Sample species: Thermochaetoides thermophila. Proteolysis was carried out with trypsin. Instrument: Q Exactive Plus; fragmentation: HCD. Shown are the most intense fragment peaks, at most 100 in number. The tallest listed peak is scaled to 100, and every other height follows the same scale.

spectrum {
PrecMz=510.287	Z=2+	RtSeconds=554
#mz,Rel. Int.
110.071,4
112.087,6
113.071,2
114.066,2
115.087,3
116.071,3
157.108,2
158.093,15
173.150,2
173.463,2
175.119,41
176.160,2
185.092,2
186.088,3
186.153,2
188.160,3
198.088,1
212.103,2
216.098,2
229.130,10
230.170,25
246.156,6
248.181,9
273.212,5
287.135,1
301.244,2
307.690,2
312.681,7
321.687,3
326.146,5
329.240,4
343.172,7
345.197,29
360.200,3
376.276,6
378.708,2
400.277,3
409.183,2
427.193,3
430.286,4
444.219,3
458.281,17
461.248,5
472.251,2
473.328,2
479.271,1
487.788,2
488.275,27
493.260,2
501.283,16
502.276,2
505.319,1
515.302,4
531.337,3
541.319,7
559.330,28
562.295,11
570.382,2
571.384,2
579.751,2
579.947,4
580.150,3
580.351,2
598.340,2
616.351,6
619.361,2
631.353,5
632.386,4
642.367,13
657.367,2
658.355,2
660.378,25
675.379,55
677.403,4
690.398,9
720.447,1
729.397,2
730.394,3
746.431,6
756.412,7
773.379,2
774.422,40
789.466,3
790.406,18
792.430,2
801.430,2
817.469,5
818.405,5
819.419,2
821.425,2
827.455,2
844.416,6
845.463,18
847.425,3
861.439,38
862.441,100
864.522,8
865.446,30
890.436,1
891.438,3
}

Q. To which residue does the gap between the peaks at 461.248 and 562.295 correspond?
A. Gap: 101.047 | Match: threonine (T) | Residue mass: 101.048

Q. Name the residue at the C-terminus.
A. Arginine, R.

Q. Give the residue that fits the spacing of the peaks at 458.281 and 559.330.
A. The difference is 101.049, which corresponds to threonine (T), residue mass 101.048.

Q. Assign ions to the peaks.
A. y1 +R = 175.119; y2 +A = 246.156; y3 +N = 360.200; y4 +T = 461.248; y5 +T = 562.295; y6 +L = 675.379; b1 +[TMT6plex]-D = 345.197; b2 +L = 458.281; b3 +T = 559.330; b4 +T = 660.378; b5 +N = 774.422; b6 +A = 845.463; y1-H2O = 157.108; y1-NH3 = 158.093; y2-NH3 = 229.130; y3-NH3 = 343.172; y4-NH3 = 444.219; y6-H2O = 657.367; y6-NH3 = 658.355; b3-H2O = 541.319; b4-H2O = 642.367; b5-H2O = 756.412; b6-H2O = 827.455; a2 = 430.286; a3 = 531.337; a4 = 632.386; a5 = 746.431; p-H2O^2 = 501.283; internal-NA = 186.088; internal-TN-H2O = 198.088; internal-TN = 216.098; internal-TNA = 287.135; Imm-R-NH3 = 112.087; tag ion = 230.170

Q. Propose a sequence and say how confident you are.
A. [TMT6plex]-DLTTNAR
How sure: confident

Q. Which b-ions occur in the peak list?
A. b1, b2, b3, b4, b5 and b6.